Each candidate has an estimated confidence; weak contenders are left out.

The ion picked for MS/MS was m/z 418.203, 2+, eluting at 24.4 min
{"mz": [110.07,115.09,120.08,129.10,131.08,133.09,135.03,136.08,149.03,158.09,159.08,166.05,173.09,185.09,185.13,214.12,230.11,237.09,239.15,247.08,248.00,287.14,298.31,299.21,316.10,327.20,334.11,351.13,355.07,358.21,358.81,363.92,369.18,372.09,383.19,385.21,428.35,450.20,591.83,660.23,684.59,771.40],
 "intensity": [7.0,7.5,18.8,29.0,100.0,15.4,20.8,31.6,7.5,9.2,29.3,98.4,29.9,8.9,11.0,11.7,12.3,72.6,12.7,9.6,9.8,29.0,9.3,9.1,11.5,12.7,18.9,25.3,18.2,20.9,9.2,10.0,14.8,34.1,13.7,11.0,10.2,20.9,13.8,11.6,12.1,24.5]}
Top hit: SAAGVVNAM[Oxidation]
Probability: 0.99
Next best: -
Chemical formula: C33H58N10O13S; Calculated mass: 834.3906 Da; Matched intensity: 52%; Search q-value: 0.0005; Protein: Protein Wnt-5a (WNT5A, P41221); Location: 142-150
Explained peaks:
- 131.08: a2
- 159.08: b2
- 166.05: y1
- 173.09: y2-CH4SO
- 214.12: VN internal
- 230.11: b3
- 237.09: y2
- 287.14: b4
- 327.20: AGVV internal
- 334.11: y3-NH3
- 351.13: y3
- 450.20: y4

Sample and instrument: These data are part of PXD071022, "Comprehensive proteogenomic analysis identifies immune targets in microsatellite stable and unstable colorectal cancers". Sample species: Homo sapiens. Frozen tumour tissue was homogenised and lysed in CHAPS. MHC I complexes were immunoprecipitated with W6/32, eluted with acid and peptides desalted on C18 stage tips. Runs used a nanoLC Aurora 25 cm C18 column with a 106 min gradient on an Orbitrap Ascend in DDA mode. The sample: material: primary tumor tissue (sigmoid colon); clinical group: colon adenocarcinoma; extract: HLA class I peptides (W6/32 immunoprecipitation). The peptides were not produced by a protease digestion step. The peptides were measured on Orbitrap Ascend.